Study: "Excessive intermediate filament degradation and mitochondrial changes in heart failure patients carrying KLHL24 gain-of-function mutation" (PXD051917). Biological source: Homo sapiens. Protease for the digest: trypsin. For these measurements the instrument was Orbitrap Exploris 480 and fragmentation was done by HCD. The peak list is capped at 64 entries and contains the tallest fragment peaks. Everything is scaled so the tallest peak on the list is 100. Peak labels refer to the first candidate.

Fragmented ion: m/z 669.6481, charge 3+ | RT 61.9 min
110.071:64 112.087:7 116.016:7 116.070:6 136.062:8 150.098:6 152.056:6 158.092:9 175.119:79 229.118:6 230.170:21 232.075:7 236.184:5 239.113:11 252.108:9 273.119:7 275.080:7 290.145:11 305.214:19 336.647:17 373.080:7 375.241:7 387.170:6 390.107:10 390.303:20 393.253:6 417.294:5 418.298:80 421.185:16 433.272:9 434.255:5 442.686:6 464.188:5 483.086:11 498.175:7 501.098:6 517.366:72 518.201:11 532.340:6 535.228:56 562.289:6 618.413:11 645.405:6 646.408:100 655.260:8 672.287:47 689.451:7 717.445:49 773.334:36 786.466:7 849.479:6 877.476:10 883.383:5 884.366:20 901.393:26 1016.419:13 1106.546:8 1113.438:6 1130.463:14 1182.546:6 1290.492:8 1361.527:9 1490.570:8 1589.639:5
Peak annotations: 175.119: y1 +R | 290.145: y2 +D | 421.185: y3 +M | 535.228: y4 +N | 672.287: y5 +H | 336.647: y5++ | 773.334: y6 +T | 387.170: y6++ | 901.393: y7 +Q | 1016.419: y8 +D | 1130.463: y9 +N | 1290.492: y10 +C(cam) | 1361.527: y11 +A | 1490.570: y12 +E | 1589.639: y13 +V | 418.298: b1 +(tmtpro)-L | 517.366: b2 +V | 646.408: b3 +E | 717.445: b4 +A | 877.476: b5 +C(cam) | 1106.546: b7 +ND | 158.092: y1-NH3 | 273.119: y2-NH3 | 518.201: y4-NH3 | 655.260: y5-NH3 | 883.383: y7-H2O | 884.366: y7-NH3 | 442.686: y7-NH3++ | 1113.438: y9-NH3 | 390.303: a1 | 618.413: a3 | 689.451: a4 | 849.479: a5 | 229.118: int. VE | 232.075: int. AC(cam) | 239.113: int. TH | 252.108: int. HN | 275.080: int. C(cam)N | 390.107: int. C(cam)ND | 498.175: int. HNMD | 110.071: imm. H | 112.087: imm. R-NH3 | 305.214: cleaved tag
Candidate: (tmtpro)-LVEAC(cam)NDQTHNMDR - confident
PTMs: a TMTpro tag on the N-terminus and carbamidomethylation on C5; Molecular formula: C74[13C]7H132N24[15N]2O29S2; Precursor error: -2.3 ppm; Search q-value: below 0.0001; Source protein: Myotubularin-related protein 9 (MTMR9, Q96QG7); Neutral mass: 2005.922 Da